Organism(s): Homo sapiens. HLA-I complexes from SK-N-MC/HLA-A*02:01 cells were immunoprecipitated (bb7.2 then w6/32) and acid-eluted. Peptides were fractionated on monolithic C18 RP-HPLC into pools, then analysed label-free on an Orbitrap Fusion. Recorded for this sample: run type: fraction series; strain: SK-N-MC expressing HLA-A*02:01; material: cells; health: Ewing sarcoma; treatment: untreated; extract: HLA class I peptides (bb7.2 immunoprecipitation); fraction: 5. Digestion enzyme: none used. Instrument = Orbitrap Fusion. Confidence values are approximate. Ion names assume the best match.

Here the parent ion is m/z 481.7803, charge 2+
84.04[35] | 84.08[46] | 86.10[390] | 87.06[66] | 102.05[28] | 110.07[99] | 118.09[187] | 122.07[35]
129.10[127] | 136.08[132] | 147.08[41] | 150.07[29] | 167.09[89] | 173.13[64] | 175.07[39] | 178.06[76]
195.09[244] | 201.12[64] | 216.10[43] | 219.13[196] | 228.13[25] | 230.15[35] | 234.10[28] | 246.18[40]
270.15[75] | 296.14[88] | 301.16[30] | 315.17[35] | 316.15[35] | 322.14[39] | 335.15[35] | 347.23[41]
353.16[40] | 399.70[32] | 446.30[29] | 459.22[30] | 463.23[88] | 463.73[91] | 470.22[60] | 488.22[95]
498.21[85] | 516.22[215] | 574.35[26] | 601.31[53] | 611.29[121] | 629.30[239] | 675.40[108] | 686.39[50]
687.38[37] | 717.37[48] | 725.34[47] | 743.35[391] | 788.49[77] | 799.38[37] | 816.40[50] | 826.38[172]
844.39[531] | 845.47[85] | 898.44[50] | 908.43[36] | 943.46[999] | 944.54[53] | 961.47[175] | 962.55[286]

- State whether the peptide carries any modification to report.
  Negative.

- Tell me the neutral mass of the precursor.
  961.546 Da, where the mass equals 2 times (m/z − 1.00728).

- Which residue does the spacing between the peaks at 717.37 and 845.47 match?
  The difference is 128.10, which corresponds to lysine (K), residue mass 128.09.

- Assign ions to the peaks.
  Imm-Q-NH3 84.04; Imm-K-NH3 84.08; Imm-L/I 86.10; y1 118.09; a2 147.08; b2 175.07; y2 246.18; b3-H2O 270.15; y3 347.23; y4 446.30; y5 574.35; y6 675.40; b7 717.37; y7 788.49; b8 845.47; p 962.55

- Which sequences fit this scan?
  SSLTQVTKV
Posterior probability: 99%

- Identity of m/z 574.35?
  Ion y5 is the peak at m/z 574.35: the last 5 residues (QVTKV), charge 1+.

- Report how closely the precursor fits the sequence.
  m/z (calc) = 481.7795; error = +1.7 ppm.

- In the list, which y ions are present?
  y1, y2, y3, y4, y5, y6 and y7.